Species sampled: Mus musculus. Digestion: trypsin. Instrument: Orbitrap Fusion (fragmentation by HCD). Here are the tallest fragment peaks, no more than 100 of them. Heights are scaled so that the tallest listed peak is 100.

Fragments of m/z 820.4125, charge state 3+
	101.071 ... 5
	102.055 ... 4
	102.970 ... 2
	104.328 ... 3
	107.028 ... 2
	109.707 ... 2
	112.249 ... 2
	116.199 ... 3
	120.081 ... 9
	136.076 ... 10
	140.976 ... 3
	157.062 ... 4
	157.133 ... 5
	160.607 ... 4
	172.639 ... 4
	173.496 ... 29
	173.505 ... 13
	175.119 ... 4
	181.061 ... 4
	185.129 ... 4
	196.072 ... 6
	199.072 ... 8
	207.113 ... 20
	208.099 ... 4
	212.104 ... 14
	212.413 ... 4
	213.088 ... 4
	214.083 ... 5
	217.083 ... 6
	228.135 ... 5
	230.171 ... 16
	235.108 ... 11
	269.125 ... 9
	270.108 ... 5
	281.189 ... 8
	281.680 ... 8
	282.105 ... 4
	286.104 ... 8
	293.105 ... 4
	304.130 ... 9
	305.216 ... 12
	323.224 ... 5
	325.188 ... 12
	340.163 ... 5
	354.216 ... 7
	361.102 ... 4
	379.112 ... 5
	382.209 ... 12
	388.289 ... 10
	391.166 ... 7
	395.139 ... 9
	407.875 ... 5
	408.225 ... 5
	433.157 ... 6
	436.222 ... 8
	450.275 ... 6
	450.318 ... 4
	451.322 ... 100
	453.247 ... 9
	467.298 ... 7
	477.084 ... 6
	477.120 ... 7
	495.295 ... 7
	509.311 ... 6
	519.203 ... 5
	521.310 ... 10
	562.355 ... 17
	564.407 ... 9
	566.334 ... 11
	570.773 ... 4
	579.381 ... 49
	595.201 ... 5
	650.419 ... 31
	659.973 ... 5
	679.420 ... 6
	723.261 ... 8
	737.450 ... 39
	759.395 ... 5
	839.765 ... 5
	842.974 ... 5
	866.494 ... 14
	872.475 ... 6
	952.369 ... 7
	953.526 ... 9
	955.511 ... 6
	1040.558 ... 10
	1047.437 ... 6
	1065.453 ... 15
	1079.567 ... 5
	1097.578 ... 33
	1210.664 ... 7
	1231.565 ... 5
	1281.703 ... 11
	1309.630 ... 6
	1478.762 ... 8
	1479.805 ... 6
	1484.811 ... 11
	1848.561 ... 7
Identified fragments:
101.071  imm Q
102.055  imm E
120.081  imm F
157.133  int. IA-CO
185.129  int. IA
199.072  int. SE-H2O
207.113  a2+
212.104  int. PN
217.083  int. SE
228.135  int. NL
235.108  b2+
269.125  int. GPN
281.680  y2-NH3++
305.216  cleaved tag
325.188  int. PNL
340.163  int. AGPN
361.102  int. C(cam)SM-H2O
379.112  int. C(cam)SM
382.209  int. GPNL
395.139  b3+
451.322  y1+
509.311  int. PNLIA
562.355  y2-NH3+
579.381  y2+
595.201  b5-H2O+
650.419  y3+
723.261  b7-H2O+
737.450  y4+
866.494  y5+
952.369  b9+
953.526  y6+
1040.558  y7+
1047.437  b10-H2O+
1065.453  b10+
1079.567  y8-H2O+
1097.578  y8+
1210.664  y9+
1231.565  b12-H2O+
1281.703  y10+
Leading candidate: SFC(cam)SMAGPNLIAIGSSESAQK(tmtpro)
Probability: 0.99
Could also be: none
Modifications: carbamidomethylation on C3 and a TMTpro tag on K21
Chemical formula: C98[13C]7H172N26[15N]2O35S2
Calculated mass: 2458.2157 Da
Error: -0.0 ppm
Explained intensity: 59%
Backbone bonds with an ion: 14 of 20
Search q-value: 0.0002
Protein match: N(G),N(G)-dimethylarginine dimethylaminohydrolase 1 (Ddah1, Q9CWS0)
Precursor neutral mass: 2458.216 Da
Residues the ladder does not order: S1-F2, S4-N9